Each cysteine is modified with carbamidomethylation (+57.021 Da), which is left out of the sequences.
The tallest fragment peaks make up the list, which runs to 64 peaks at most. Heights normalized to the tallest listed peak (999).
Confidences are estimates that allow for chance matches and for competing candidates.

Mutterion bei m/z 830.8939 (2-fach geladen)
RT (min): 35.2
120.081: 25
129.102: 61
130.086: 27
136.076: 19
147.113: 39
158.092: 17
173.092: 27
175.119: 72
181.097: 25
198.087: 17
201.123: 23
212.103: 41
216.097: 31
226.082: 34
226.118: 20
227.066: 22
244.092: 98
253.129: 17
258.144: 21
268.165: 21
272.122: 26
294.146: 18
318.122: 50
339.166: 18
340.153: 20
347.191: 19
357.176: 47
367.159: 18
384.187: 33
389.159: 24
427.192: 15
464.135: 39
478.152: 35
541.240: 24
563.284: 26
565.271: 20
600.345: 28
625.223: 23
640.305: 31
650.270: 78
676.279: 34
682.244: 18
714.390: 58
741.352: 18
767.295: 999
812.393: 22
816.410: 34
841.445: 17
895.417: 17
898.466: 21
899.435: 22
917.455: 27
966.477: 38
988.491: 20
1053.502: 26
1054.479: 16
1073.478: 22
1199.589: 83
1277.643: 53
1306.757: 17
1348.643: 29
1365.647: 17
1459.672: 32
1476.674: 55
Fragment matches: y2 +HP (253.129), y4 +SS (427.192), y5 +N (541.240), y6 +V (640.305), y7 +T (741.352), y8 +A (812.393), y9 +S (899.435), y11 +SS (1073.478), b2 +AT (173.092), b3-H2O (268.165)
Candidates, best first:
  ATISTNSSSATVNSSHP 90%
Precursor mass error: +2.0 ppm | Explained intensity: 7% | Bonds covered: 9 of 16 | Taxon: Schistosoma mansoni

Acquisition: organism=Schistosoma mansoni. Experimental condition: material: male posterior third (back end); time: adult, 45 days after mouse infection; sex: male. Proteins were cut into peptides with trypsin.